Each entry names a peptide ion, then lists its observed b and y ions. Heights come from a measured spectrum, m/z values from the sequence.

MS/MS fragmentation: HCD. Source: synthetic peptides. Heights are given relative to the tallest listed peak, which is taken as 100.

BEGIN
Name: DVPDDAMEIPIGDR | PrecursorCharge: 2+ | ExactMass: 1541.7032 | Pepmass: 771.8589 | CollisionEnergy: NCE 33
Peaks
175.119;19 <y1>,215.103;4 <b2>,290.146;1 <y2>,347.167;10 <y3>,400.219;2 <y7²⁺>,460.251;3 <y4>,542.209;1 <b5>,557.304;100 <y5>
613.246;2 <b6>,664.811;25 <y12²⁺>,670.388;35 <y6>,799.431;42 <y7>,930.471;37 <y8>,1001.508;18 <y9>,1116.535;18 <y10>,1231.562;18 <y11>
1328.615;16 <y12>
END

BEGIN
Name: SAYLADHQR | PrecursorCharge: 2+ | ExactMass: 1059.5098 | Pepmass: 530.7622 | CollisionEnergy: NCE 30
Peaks
159.076;16 <b2>,175.119;15 <y1>,303.178;8 <y2>,313.654;10 <y5²⁺>,322.140;48 <b3>,370.196;32 <y6²⁺>,435.224;7 <b4>,440.236;41 <y3>
451.728;52 <y7²⁺>,487.246;10 <y8²⁺>,506.261;2 <b5>,555.263;39 <y4>,626.300;100 <y5>,739.385;55 <y6>,902.448;26 <y7>
END

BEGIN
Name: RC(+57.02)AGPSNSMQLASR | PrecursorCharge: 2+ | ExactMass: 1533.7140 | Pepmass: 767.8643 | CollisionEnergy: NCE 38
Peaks
175.119;100 <y1>,262.151;10 <y2>,333.188;8 <y3>,388.176;9 <b3>,415.682;27 <b8²⁺>,445.198;9 <b4>,446.272;10 <y4>,705.371;7 <y6>
743.325;19 <b7>,792.403;9 <y7>,830.357;36 <b8>,906.446;9 <y8>,961.398;32 <b9>,993.478;7 <y9>,1089.456;42 <b10>,1147.552;37 <y11>
1202.541;9 <b11>,1218.590;40 <y12>,1360.610;8 <b13>,1378.620;43 <y13>
END

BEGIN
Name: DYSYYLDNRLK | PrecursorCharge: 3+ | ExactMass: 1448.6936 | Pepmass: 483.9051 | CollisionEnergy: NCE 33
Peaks
147.113;100 <y1>,260.197;30 <y2>,265.674;9 <y4²⁺>,279.098;15 <b2>,323.188;2 <y5²⁺>,366.130;4 <b3>,379.730;14 <y6²⁺>,416.298;7 <y3>
461.261;52 <y7²⁺>,530.341;38 <y4>,542.793;25 <y8²⁺>,586.309;63 <y9²⁺>,645.368;50 <y5>,758.452;50 <y6>,921.515;39 <y7>
END

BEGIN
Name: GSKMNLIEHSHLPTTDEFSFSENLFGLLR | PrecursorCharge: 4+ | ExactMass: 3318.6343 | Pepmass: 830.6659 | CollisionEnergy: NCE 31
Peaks
175.119;48 <y1>,288.203;22 <y2>,401.287;8 <y3>,458.309;47 <y4>,587.958;10 <b16³⁺>,605.377;100 <y5>,630.972;7 <b17³⁺>,631.323;15 <b6>
674.346;30 <b12²⁺>,718.461;13 <y6>,773.396;16 <b14²⁺>,832.504;39 <y7>,881.433;20 <b16²⁺>,945.954;24 <b17²⁺>,961.547;31 <y8>,1010.509;10 <b9>
1019.489;12 <b18²⁺>,1043.528;7 <y18²⁺>,1048.579;45 <y9>,1195.647;17 <y10>,1282.679;13 <y11>
END

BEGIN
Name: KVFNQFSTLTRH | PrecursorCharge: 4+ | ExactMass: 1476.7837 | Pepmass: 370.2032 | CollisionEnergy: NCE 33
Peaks
156.077;100 <y1>,207.116;7 <y3²⁺>,228.171;7 <b2>,245.145;2 <b4²⁺>,263.658;10 <y4²⁺>,312.178;7 <y2>,314.182;11 <y5²⁺>,357.698;15 <y6²⁺>
375.239;8 <b3>,413.226;44 <y3>,431.233;2 <y7²⁺>,489.282;3 <b4>,526.310;32 <y4>,552.283;1 <y9²⁺>,617.341;2 <b5>,627.357;10 <y5>
714.389;6 <y6>
END

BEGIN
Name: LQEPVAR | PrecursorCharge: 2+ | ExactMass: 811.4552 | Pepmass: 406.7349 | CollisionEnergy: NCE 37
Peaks
175.119;36 <y1>,221.642;12 <y4²⁺>,242.150;18 <b2>,246.156;9 <y2>,345.224;6 <y3>,371.193;1 <b3>,442.277;100 <y4>,571.320;45 <y5>
699.378;14 <y6>
END

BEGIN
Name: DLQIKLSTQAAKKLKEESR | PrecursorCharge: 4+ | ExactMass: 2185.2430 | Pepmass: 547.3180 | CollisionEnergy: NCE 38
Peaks
175.119;29 <y1>,229.118;52 <b2>,262.151;76 <y2>,324.669;7 <y5²⁺>,357.177;45 <b3>,381.211;6 <y6²⁺>,387.231;12 <y10³⁺>,391.194;27 <y3>
445.259;23 <y7²⁺>,470.261;14 <b4>,492.611;5 <y13³⁺>,509.306;30 <y8²⁺>,520.236;57 <y4>,530.305;4 <y14³⁺>,544.825;43 <y9²⁺>,573.004;42 <y15³⁺>
580.343;82 <y10²⁺>,610.698;11 <y16³⁺>,642.374;16 <b17³⁺>,644.373;23 <y11²⁺>,648.331;74 <y5>,653.385;8 <y17³⁺>,694.896;34 <y12²⁺>,711.440;13 <b6>
738.412;81 <y13²⁺>,761.415;100 <y6>,794.954;98 <y14²⁺>,798.472;7 <b7>,859.002;50 <y15²⁺>,889.510;68 <y7>,1017.605;17 <y8>,1088.642;17 <y9>
1159.679;6 <y10>
END

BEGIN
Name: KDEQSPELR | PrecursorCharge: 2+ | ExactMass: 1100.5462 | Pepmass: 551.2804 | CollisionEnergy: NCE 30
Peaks
175.119;26 <y1>,244.129;14 <b2>,288.203;54 <y2>,373.172;7 <b3>,487.233;5 <y8²⁺>,514.298;34 <y4>,588.262;6 <b5>,601.330;48 <y5>
729.389;31 <y6>,814.358;24 <b7>,858.432;57 <y7>,927.442;4 <b8>,973.458;100 <y8>
END

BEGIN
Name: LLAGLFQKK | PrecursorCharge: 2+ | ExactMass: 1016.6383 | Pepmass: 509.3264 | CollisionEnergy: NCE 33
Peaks
147.113;6 <y1>,227.175;36 <b2>,275.208;11 <y2>,275.671;1 <y4²⁺>,298.213;3 <b3>,332.213;2 <y5²⁺>,355.234;4 <b4>,360.724;7 <y6²⁺>
396.242;21 <y7²⁺>,403.266;8 <y3>,452.784;16 <y8²⁺>,468.318;1 <b5>,550.335;17 <y4>,663.419;7 <y5>,720.440;32 <y6>,743.445;1 <b7>
791.477;100 <y7>,904.561;15 <y8>
END

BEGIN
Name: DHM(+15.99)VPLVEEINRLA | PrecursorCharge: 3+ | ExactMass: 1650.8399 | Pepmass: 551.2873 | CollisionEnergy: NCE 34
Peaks
203.139;75 <y2>,253.093;37 <b2>,293.687;5 <y5²⁺>,298.628;34 <b5²⁺>,355.171;19 <b6²⁺>,359.240;13 <y3>,400.129;37 <b3>,404.705;9 <b7²⁺>
473.283;63 <y4>,499.197;84 <b4>,586.367;73 <y5>,596.250;14 <b5>,709.334;81 <b6>,715.410;70 <y6>,725.361;10 <b12²⁺>,808.402;23 <b7>
844.452;100 <y7>,937.445;8 <b8>,943.521;17 <y8>
END